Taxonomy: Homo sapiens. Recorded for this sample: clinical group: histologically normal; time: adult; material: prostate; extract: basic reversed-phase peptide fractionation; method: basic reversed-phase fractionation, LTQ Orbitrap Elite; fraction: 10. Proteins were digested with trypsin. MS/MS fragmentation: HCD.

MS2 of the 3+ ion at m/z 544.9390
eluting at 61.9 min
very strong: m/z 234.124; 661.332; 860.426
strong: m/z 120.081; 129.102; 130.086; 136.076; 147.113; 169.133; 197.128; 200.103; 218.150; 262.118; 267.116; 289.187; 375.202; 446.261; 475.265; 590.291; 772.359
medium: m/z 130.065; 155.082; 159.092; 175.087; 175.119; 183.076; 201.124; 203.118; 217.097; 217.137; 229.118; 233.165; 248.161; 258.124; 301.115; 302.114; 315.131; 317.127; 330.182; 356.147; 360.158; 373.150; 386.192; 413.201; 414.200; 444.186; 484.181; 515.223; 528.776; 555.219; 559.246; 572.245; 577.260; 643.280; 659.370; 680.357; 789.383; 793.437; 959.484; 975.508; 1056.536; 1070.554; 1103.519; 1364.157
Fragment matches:
234.124	a(2)
860.426	y(8)
661.332	y(6)
262.118	b(2)
120.081	immonium F
129.102	y(1)-H2O
147.113	y(1)
590.291	y(5)
475.265	y(4)
169.133	internal PV-CO
772.359	y(7)-NH3
200.103	internal AQ
130.086	y(1)-NH3
375.202	b(3)
289.187	y(3)
197.128	internal PV
218.150	y(2)
528.776	y(10)++
577.260	b(5)
159.092	immonium W
373.150	internal ADW
789.383	y(7)
302.114	internal DW
444.186	internal ADWA
959.484	y(9)
413.201	internal IN[+0.9840]SP
229.118	internal IN[+0.9840]
258.124	internal WA
559.246	b(5)-H2O
1056.536	y(10)
315.131	internal QAD
386.192	y(7)-H2O++
201.124	y(2)-NH3
Hits:
1. NFIN[+0.9840]SPVAQADWAAK [near certain]
Formula: C74H109N19O23; Calculated monoisotopic mass: 1631.7944 Da; Intensity explained: 66%; Backbone bonds with an ion: 12 of 14; Taxon: Homo sapiens; Order taken from the database: N1-F2, N4-S5